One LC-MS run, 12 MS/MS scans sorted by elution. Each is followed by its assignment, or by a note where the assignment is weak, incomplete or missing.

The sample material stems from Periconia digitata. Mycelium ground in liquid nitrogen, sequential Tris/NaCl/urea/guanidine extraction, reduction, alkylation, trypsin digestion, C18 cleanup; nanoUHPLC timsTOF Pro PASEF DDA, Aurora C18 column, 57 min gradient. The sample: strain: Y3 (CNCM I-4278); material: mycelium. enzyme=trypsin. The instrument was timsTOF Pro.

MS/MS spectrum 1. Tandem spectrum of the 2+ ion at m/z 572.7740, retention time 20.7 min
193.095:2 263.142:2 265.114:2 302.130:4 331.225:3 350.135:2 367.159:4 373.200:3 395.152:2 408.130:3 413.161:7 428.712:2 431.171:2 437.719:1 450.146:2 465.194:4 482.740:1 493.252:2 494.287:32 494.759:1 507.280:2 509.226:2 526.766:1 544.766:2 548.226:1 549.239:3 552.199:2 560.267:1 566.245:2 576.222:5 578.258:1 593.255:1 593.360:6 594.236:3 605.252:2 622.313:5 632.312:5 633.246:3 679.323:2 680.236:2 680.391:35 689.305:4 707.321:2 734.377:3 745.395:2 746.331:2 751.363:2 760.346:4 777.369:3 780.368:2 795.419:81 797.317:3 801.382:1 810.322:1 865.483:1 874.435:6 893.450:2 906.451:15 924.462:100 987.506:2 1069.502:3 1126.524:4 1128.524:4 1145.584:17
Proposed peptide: GYEDSVYLAK - 90%
Precursor mass error: -9.9 ppm
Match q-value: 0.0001
From protein: 14-3-3 domain-containing protein (PDIGIT_LOCUS12876, A0A9W4UN16)
Fragment matches:
a(2)	193.095
int. DSV	302.130
b(3)	350.135
int. EDSV	431.171
int. DSVY	465.194
y(4)	494.287
b(5)	552.199
y(5)	593.360
b(6)-H2O	633.246
y(6)	680.391
y(7)	795.419
y(8)-H2O	906.451
y(8)	924.462
y(9)-H2O	1069.502

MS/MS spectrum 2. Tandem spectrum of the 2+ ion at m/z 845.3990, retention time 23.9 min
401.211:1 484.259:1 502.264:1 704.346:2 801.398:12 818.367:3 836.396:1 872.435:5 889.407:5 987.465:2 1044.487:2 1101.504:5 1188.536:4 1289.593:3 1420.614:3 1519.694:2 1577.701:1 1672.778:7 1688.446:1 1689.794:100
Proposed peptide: IGVMTSGGDAPGMNGAVR - 99%
Precursor mass error: -8.3 ppm
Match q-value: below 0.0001
From protein: ATP-dependent 6-phosphofructokinase (PDIGIT_LOCUS13410, A0A9W4XTN0)
Fragment matches:
b(5)-H2O	484.259
b(5)	502.264
y(7)	704.346
y(8)	801.398
b(9)	818.367
precursor-H2O++	836.396
y(9)	872.435
b(10)	889.407
y(10)	987.465
y(11)	1044.487
y(12)	1101.504
y(13)	1188.536
y(14)	1289.593
y(15)	1420.614
y(16)	1519.694
precursor	1689.794

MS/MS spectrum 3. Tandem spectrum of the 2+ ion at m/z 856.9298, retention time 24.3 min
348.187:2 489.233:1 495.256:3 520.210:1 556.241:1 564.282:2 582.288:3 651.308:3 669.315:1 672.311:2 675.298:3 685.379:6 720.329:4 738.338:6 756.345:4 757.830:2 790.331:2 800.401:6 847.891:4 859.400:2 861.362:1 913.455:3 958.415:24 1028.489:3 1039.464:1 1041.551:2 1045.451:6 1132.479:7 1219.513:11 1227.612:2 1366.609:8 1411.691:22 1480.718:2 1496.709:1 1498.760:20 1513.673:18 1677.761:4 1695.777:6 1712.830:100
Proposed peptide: LTSPSGEQIDPELQAK - 90%
Precursor mass error: -10.4 ppm
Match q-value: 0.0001
From protein: Uncharacterized protein (PDIGIT_LOCUS14727, A0A9W4UT20)
Fragment matches:
b(7)	672.311
y(6)	685.379
y(7)	800.401
b(9)	913.455
b(10)	1028.489
y(9)	1041.551
y(11)	1227.612
y(13)	1411.691
y(14)-H2O	1480.718
y(14)	1498.760
Probable co-eluting peptide: TVFFSSSPADGEEQGR, 2+, precursor 857.38. Ions: b(3) 348.187, b(4) 495.256, b(5) 582.288, b(6) 669.315, y(6) 675.298, b(7) 756.345, y(7) 790.331, y(8) 861.362, y(9) 958.415, b(10) 1039.464, y(10) 1045.451, y(11) 1132.479, y(12) 1219.513

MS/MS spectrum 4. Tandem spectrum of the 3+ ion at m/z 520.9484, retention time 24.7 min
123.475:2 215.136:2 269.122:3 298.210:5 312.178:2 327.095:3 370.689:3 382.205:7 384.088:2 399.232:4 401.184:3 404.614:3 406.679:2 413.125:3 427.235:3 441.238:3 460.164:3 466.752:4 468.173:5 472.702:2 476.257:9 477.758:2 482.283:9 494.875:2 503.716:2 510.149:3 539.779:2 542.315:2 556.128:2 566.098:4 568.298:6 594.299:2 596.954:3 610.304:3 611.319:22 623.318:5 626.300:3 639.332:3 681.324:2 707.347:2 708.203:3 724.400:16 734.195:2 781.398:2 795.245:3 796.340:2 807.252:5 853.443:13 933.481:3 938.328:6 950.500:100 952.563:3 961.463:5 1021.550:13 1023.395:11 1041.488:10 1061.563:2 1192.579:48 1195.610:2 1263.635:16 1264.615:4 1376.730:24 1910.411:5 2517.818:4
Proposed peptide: ALLAGGGAPEIEVAHR - 99%
Precursor mass error: -11.9 ppm
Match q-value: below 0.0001
From protein: T-complex protein 1 subunit delta (PDIGIT_LOCUS4559, A0A9W4U8Y1)
Fragment matches:
b(3)	298.210
y(2)	312.178
y(7)++	427.235
y(8)-H2O++	466.752
y(4)	482.283
y(10)++	539.779
y(11)++	568.298
y(5)-NH3	594.299
y(5)	611.319
y(13)-H2O++	623.318
int. PEIEVA	639.332
y(6)	724.400
y(7)	853.443
y(8)-NH3	933.481
y(8)	950.500
y(9)	1021.550
b(12)-H2O	1061.563
y(12)	1192.579
y(13)	1263.635
y(14)	1376.730

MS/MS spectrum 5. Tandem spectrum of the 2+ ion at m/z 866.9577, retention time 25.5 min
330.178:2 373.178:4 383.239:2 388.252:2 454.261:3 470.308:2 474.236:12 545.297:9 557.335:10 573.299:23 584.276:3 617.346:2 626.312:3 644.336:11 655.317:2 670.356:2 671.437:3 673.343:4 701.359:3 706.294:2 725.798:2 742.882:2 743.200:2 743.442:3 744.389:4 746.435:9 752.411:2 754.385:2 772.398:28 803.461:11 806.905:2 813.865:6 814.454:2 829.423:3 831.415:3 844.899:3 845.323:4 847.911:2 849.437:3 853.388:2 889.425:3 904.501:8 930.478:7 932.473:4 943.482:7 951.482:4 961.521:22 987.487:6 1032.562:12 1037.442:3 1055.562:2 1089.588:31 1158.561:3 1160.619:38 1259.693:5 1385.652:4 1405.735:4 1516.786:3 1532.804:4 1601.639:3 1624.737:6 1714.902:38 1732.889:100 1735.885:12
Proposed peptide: VTC(cam)LVAGAGTGGTVTGIAK - 99%
Precursor mass error: -10.4 ppm
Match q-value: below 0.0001
From protein: Cystathionine beta-synthase (PDIGIT_LOCUS10559, A0A9W4XXB6)
Fragment matches:
y(4)	388.252
b(4)	474.236
y(13)++	545.297
b(5)	573.299
b(6)	644.336
b(7)	701.359
y(8)	746.435
b(8)-H2O	754.385
b(8)	772.398
y(9)	803.461
b(9)	829.423
y(10)	904.501
b(10)	930.478
y(11)	961.521
b(11)	987.487
y(12)	1032.562
y(13)	1089.588
y(14)	1160.619
y(15)	1259.693
y(17)	1532.804

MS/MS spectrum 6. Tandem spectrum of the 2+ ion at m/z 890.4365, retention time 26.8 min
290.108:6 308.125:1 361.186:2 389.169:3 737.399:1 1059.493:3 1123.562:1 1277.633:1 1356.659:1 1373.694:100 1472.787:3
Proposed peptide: GYSVPPGETYTAIEAPK - 60%
Fragment matches:
b(3)-H2O	290.108
b(3)	308.125
y(13)-NH3	1356.659
y(13)	1373.694
y(14)	1472.787

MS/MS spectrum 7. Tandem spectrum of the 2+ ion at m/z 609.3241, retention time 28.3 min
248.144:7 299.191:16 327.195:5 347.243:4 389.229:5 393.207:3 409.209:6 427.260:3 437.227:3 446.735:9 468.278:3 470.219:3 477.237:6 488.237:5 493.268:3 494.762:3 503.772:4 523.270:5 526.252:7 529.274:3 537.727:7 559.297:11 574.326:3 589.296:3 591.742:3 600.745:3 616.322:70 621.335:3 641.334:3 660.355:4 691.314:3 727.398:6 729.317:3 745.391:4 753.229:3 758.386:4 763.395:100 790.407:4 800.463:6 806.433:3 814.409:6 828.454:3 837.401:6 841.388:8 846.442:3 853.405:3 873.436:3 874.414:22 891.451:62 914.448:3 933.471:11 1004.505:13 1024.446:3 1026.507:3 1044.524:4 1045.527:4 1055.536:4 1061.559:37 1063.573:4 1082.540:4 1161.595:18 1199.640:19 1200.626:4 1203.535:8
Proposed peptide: GVGLQFGPDVTK - 90%
Precursor mass error: -9.5 ppm
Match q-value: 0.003
From protein: Serine/threonine-protein phosphatase (PDIGIT_LOCUS6934, A0A9W4UF62)
Fragment matches:
y(8)-H2O++	437.227
y(6)	616.322
b(7)-H2O	641.334
y(7)-H2O	745.391
y(7)	763.395
b(9)-H2O	853.405
y(8)-H2O	873.436
y(8)-NH3	874.414
y(8)	891.451
y(10)-NH3	1044.524
y(10)-NH3 iso1	1045.527
y(10)	1061.559

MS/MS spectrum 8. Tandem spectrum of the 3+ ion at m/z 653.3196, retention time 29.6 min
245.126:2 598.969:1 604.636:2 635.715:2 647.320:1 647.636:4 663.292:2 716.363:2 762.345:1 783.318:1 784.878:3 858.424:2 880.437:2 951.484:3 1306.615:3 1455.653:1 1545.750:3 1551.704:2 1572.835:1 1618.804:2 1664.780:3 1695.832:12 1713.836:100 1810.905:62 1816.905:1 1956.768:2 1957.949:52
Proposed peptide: FPPADQLHTAETNEFLK - 90%
Precursor mass error: -10.8 ppm
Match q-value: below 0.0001
From protein: lysine--tRNA ligase (PDIGIT_LOCUS15508, A0A9W4XSU1)
Fragment matches:
b(2)	245.126
precursor-H2O+++	647.320
y(7)	880.437
y(8)	951.484
y(13)	1545.750
b(14)	1551.704
y(15)-H2O	1695.832
y(15)	1713.836
y(16)	1810.905
precursor	1957.949

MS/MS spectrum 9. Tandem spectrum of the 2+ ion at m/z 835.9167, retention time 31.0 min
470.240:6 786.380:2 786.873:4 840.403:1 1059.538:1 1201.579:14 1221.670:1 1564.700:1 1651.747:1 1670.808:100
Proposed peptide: VPC(cam)IPWSGEGVDQVK - 60%
Fragment matches:
b(4)	470.240
y(14)++	786.380
b(7)	840.403
y(11)	1201.579

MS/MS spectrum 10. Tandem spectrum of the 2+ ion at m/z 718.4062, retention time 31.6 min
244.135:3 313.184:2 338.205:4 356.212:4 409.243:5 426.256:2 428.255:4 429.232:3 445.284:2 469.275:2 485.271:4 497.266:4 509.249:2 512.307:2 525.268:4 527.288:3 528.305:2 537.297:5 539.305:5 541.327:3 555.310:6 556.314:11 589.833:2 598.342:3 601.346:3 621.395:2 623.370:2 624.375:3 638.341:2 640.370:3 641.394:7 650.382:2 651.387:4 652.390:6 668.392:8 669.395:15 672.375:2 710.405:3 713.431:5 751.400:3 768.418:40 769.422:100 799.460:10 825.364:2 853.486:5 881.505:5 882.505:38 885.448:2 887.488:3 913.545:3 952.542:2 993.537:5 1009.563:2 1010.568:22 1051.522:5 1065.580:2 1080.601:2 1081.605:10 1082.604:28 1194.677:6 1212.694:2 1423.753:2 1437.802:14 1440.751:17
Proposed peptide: ELLAQIPAENLPK - 90%
Precursor mass error: -7.2 ppm
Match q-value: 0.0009
From protein: CRAL-TRIO domain-containing protein (PDIGIT_LOCUS12139, A0A9W4UQL7)
Fragment matches:
b(3)-H2O	338.205
b(3)	356.212
b(4)-H2O	409.243
b(5)-H2O	537.297
b(5)	555.310
b(6)-H2O	650.382
b(6)	668.392
y(7)-NH3	751.400
y(7)	768.418
y(8)	881.505
y(9)	1009.563
y(10)	1080.601

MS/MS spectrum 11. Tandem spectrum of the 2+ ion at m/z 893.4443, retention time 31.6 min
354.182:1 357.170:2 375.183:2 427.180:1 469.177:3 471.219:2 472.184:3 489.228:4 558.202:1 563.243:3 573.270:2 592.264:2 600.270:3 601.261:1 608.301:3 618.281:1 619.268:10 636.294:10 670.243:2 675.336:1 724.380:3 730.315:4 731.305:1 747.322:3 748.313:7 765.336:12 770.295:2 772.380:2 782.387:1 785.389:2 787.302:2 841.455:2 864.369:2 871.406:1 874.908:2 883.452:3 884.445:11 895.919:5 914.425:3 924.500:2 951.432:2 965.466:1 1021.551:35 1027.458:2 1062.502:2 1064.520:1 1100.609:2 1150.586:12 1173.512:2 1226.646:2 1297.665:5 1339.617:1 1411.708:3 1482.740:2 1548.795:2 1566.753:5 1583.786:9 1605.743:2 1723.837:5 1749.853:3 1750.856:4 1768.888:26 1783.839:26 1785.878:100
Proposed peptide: TTTANFEPSLDYVVTK - 99%
Precursor mass error: -5.1 ppm
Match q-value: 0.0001
From protein: Carbamoyl phosphate synthase arginine-specific large chain, mitochondrial (PDIGIT_LOCUS4628, A0A9W4U9L6)
Fragment matches:
b(4)-H2O	357.170
b(4)	375.183
b(5)-H2O	471.219
b(5)	489.228
a(6)	608.301
b(6)-H2O	618.281
b(6)-NH3	619.268
b(6)	636.294
y(6)	724.380
b(7)-H2O	747.322
b(7)-NH3	748.313
b(7)	765.336
precursor-H2O++	884.445
y(8)	924.500
y(9)	1021.551
b(10)	1062.502
y(10)	1150.586
y(11)	1297.665
y(12)	1411.708
y(13)	1482.740
y(14)-NH3	1566.753
y(14)	1583.786
precursor	1785.878

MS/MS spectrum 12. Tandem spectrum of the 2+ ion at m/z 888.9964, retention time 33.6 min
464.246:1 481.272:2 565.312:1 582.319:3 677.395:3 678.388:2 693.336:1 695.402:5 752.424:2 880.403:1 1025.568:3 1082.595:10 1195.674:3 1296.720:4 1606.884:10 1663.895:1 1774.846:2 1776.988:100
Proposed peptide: IGPNVTIGPNVVIGDGVR - 90%
Precursor mass error: -6.3 ppm
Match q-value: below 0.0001
From protein: Mannose-1-phosphate guanyltransferase (PDIGIT_LOCUS3716, A0A9W4UAH5)
Fragment matches:
b(5)-NH3	464.246
b(5)	481.272
b(6)	582.319
b(7)-H2O	677.395
b(7)-NH3	678.388
b(7)	695.402
b(8)	752.424
y(10)	1025.568
y(11)	1082.595
y(12)	1195.674
y(13)	1296.720
y(16)	1606.884
y(17)	1663.895
precursor	1776.988